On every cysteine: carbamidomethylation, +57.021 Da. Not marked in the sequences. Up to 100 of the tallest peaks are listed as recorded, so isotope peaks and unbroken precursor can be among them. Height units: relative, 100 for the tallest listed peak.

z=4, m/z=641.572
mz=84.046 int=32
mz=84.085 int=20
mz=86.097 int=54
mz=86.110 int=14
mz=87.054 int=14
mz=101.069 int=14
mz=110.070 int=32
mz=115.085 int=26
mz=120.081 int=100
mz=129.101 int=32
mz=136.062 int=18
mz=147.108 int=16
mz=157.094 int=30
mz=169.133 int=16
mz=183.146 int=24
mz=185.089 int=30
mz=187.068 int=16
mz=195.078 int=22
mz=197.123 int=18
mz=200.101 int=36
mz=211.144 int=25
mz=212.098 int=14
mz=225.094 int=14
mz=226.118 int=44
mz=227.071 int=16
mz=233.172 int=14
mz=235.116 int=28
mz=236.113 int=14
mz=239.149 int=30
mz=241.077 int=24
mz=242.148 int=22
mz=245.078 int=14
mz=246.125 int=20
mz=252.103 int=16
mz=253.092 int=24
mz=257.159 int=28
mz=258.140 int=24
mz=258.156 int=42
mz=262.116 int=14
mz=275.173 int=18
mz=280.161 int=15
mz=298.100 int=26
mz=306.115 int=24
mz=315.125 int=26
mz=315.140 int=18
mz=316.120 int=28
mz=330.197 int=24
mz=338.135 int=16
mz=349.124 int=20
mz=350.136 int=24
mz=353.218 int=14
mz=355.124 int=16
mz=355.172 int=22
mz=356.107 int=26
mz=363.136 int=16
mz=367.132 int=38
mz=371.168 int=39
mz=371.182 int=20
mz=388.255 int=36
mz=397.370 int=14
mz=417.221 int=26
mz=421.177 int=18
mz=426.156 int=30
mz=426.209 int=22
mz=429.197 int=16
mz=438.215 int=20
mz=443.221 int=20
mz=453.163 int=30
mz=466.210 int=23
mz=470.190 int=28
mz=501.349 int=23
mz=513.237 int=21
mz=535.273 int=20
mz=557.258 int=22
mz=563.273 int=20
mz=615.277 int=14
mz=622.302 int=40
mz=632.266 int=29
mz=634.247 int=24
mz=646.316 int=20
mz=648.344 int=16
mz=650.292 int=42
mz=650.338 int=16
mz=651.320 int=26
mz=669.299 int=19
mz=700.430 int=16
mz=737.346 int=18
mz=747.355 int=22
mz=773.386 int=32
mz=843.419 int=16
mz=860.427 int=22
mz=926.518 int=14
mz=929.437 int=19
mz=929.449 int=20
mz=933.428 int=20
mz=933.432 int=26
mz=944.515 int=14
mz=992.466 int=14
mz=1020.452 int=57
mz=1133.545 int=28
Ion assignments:
mz,ion
275.173,y2+ +QK
388.255,y3+ +L
501.349,y4+ +I
700.430,y6+ +AQ
944.515,y8+ +ED
185.089,b2+ +SP
513.237,b5+ +VND
650.292,b6+ +H
747.355,b7+ +P
860.427,b8+ +L
1020.452,b9+ +C
1133.545,b10+ +L
129.101,y1-H2O+
258.140,y2-NH3+
843.419,y14-H2O++
632.266,b6-H2O+
737.346,b13-H2O++
992.466,a9+
466.210,internal-VNDH
470.190,internal-PQED
84.046,immonium E-H2O
86.097,immonium L/I
110.070,immonium H
120.081,immonium F
Peptide call: SPVNDHPLCLFNPQEDAQILQK
ID confidence: confident, 99%
Theoretical neutral mass: 2562.2537 Da
Backbone bonds with an ion: 12 of 21
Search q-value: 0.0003

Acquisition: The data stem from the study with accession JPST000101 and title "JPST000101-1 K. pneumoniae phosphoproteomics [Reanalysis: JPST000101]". The sample comes from Klebsiella pneumoniae. Sample conditions: extract: phosphopeptide enrichment. The protein sample was treated with trypsin for digestion. Instrument of acquisition: TripleTOF 5600.